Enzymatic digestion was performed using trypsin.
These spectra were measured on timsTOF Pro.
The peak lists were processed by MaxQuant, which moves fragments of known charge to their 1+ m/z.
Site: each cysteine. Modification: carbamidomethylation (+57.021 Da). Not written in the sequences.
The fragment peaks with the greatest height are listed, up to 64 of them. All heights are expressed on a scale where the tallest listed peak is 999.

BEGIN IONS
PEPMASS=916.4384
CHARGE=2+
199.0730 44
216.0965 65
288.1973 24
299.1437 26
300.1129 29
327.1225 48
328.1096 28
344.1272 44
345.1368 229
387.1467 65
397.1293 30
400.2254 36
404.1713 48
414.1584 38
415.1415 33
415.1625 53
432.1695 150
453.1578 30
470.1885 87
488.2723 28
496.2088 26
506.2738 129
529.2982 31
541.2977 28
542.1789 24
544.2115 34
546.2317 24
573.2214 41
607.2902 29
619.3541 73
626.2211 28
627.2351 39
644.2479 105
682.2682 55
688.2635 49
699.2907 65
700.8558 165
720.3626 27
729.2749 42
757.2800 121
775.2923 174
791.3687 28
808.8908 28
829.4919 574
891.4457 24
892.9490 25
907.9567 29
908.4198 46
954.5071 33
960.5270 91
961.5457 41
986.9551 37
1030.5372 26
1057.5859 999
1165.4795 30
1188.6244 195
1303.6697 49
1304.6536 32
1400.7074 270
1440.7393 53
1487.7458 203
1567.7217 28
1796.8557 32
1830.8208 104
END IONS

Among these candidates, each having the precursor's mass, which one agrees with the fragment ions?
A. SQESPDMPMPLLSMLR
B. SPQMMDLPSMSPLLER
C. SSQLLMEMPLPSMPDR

Answer A: SQESPDMPMPLLSMLR.

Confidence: 99%
Matched peaks: 199.0730 b2-17; 216.0965 b2; 288.1973 y2; 327.1225 b3-18; 328.1096 b3-17; 344.1272 internal PDM; 345.1368 b3; 414.1584 b4-18; 415.1415 b4-17; 432.1695 b4; 506.2738 y4; 529.2982 y9^2+; 619.3541 y5; 644.2479 b6; 700.8558 y12^2+; 757.2800 b7-18; 775.2923 b7; 808.8908 y14^2+; 829.4919 y7; 960.5270 y8; 1057.5859 y9; 1188.6244 y10; 1303.6697 y11; 1400.7074 y12; 1487.7458 y13